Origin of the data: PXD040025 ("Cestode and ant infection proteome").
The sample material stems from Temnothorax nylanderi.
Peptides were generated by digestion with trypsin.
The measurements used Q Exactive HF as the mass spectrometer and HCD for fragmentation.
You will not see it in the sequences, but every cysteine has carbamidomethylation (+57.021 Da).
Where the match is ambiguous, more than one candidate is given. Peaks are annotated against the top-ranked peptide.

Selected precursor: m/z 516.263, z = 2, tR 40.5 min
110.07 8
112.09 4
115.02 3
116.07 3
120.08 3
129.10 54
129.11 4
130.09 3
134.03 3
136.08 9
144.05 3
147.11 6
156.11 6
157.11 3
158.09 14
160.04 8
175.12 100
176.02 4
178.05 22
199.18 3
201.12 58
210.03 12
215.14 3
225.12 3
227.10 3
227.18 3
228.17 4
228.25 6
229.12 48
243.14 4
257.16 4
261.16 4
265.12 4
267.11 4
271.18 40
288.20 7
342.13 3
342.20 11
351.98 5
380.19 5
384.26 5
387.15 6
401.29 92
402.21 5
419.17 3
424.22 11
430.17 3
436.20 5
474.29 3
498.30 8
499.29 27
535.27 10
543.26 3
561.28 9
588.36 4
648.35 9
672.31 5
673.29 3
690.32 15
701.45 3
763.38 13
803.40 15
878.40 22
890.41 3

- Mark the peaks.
  201.12: a2, 129.10: y1-H2O, 229.12: b2, 690.32: y6, 803.40: y7, 342.20: b3, 424.22: y4, 561.28: y5, 136.08: imm(Y), 110.07: imm(H), 147.11: y1, 402.21: y7++, 380.19: IEH internal, 672.31: y6-H2O, 261.16: y3, 130.09: y1-NH3, 430.17: EHY internal, 673.29: y6-NH3

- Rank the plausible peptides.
  DLIEHYGGK
Match confidence: confident

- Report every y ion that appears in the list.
  y1, y3, y4, y5, y6 and y7.

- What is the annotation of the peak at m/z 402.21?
  The peak at m/z 402.21 is the ion y7++, which here means the last 7 residues (IEHYGGK), charge 2+.